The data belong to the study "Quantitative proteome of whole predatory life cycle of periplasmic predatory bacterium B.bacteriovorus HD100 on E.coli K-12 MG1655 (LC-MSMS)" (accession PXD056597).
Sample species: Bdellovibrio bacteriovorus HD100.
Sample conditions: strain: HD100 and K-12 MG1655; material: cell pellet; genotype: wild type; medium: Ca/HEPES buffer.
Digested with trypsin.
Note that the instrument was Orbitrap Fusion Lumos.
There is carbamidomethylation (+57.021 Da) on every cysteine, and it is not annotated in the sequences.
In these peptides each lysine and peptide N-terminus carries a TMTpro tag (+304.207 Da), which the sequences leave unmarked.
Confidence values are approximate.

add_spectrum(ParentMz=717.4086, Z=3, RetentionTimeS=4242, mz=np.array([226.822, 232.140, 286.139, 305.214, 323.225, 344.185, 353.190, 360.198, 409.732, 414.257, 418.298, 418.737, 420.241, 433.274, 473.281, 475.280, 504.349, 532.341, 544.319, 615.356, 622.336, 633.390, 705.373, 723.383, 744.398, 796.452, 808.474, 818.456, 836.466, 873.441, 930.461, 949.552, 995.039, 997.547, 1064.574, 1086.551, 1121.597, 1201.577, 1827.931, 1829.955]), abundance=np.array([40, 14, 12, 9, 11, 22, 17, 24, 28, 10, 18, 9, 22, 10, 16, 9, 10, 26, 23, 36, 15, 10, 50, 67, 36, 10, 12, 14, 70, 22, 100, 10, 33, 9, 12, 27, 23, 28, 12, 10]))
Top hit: LSQYILEGDKGYR
Certainty: highly likely
Modifications: only the fixed ones
Calculated mass: 2149.2028 Da
Share of listed intensity explained: 6%
Backbone bonds with an ion: 4 of 12
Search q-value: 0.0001
Observed mass: 2149.204 Da
Stretches of unproven order: S2-Q3, I5-D9, K10-R13
Assignments: [(418.298, "b1"), (796.452, "b4"), (414.257, "y4++"), (633.390, "b3"), (305.214, "tag ion")]
Likely also present: DTTTIIDGVGEEAAIQGR (3+), giving y2 232.140, y3 360.198, y4 473.281, y5 544.319, y6 615.356, b3 622.336, b4 723.383, y7 744.398, b5 836.466, y8 873.441, y9 930.461, b6 949.552, b7 1064.574, y11 1086.551, b8 1121.597, y12 1201.577